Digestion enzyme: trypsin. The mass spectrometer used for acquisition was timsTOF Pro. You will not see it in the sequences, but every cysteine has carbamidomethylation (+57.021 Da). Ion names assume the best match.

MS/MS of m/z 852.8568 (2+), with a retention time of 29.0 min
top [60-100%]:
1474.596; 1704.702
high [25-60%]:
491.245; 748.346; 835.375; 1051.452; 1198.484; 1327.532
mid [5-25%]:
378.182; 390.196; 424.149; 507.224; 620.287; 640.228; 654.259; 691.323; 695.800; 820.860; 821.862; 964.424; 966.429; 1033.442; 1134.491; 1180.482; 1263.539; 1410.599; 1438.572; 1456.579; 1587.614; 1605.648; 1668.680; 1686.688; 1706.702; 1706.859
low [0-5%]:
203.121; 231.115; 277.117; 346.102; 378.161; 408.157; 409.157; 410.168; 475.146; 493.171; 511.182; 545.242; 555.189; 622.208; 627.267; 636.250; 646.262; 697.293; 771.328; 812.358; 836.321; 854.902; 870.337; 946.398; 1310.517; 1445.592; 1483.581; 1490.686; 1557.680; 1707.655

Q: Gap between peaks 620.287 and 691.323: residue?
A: The residue matching the gap of 71.036 is alanine (A), residue mass 71.037.

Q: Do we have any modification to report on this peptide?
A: Yes, the peptide carries oxidation on M5.

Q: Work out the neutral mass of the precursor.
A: 1703.699 Da, i.e. (m/z − 1.00728) × 2.

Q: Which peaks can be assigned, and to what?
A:
203.12,a2
231.12,b2
277.12,int. FE
378.18,b3
390.20,y3
408.16,int. MFE
424.15,int. FEM[+15.9949]
491.25,y4
507.22,b4
511.18,int. FEM[+15.9949]S
555.19,int. MFEM[+15.9949]
620.29,y5
636.25,b5-H2O
654.26,b5
691.32,y6
748.35,y7
820.86,p-CH4SO++
835.38,y8
870.34,b7
946.40,y9-H2O
964.42,y9
1033.44,y10-H2O
1051.45,y10
1134.49,y11-CH4SO
1180.48,y11-H2O
1198.48,y11
1310.52,y12-NH3
1327.53,y12
1410.60,y13-CH4SO
1456.58,y13-H2O
1474.60,y13
1587.61,y14-H2O
1605.65,y14
1704.70,p

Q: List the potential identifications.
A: VMFEM[+15.9949]SESGAETQDK, 99%

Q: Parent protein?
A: Angiotensinogen (ANGT, B5X4A7, Salmo salar), residues 406 to 420; the same sequence is also encoded elsewhere (other genes: 1).

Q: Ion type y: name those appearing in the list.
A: y3, y4, y5, y6, y7, y8, y9, y10, y11, y12, y13 and y14.

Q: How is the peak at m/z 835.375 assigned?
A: Ion: y8. m/z: 835.375. Corresponds to the last 8 residues (SGAETQDK), charge 1+.